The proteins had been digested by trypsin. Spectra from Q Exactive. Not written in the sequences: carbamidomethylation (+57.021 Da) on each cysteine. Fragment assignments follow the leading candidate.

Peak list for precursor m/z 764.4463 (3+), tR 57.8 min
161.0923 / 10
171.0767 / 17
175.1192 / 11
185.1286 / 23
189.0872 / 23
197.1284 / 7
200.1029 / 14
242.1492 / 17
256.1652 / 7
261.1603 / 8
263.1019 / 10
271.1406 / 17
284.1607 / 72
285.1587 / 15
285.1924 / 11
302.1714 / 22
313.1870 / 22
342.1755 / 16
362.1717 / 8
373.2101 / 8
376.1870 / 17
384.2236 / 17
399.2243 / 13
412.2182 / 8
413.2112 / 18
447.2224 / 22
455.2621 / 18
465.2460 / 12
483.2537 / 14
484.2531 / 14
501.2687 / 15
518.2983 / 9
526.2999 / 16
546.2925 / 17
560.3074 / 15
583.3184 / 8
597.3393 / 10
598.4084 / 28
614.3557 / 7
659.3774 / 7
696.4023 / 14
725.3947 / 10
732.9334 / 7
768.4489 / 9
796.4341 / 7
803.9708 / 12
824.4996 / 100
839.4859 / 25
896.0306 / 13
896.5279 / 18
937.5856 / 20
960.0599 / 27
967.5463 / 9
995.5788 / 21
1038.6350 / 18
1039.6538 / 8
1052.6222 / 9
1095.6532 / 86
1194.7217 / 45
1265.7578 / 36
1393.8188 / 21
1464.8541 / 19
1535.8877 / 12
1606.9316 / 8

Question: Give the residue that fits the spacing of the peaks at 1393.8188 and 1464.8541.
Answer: Taking the difference yields 71.0353, in agreement with alanine (A), residue mass 71.0371.

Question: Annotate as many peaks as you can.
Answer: y5 = 598.4084, y7 = 824.4996, y8 = 937.5856, y9 = 1038.6350, y10 = 1095.6532, y11 = 1194.7217, y12 = 1265.7578, y13 = 1393.8188, y14 = 1464.8541, y14^2+ = 732.9334, y15 = 1535.8877, y15^2+ = 768.4489, y16 = 1606.9316, y16^2+ = 803.9708, y17^2+ = 839.4859, y18^2+ = 896.0306, y20^2+ = 960.0599, y21^2+ = 995.5788, b2 = 189.0872, b3 = 302.1714, b4 = 373.2101, b6 = 501.2687, b7 = 614.3557, b2-H2O = 171.0767, b3-H2O = 284.1607, b5-H2O = 412.2182, b6-H2O = 483.2537, a2 = 161.0923, internal-LA = 185.1286, internal-PV = 197.1284, internal-AQ = 200.1029, internal-LAG = 242.1492, internal-AIA = 256.1652, internal-AAQ = 271.1406, internal-AAAA = 285.1587, internal-LAGA = 313.1870, internal-AAAQ = 342.1755, y18^2+ 13C = 896.5279

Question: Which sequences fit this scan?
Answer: STLAGAIAAAAQAVGTLPEPVVRK
ID confidence: high

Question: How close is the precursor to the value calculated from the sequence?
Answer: Expected m/z 764.4409; deviation +7.1 ppm.

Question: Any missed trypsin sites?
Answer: 1 skipped, after R23.

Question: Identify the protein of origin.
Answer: Putative NAD(P)H nitroreductase (FRAAL0061, Q0RUJ5), residues 56 to 79.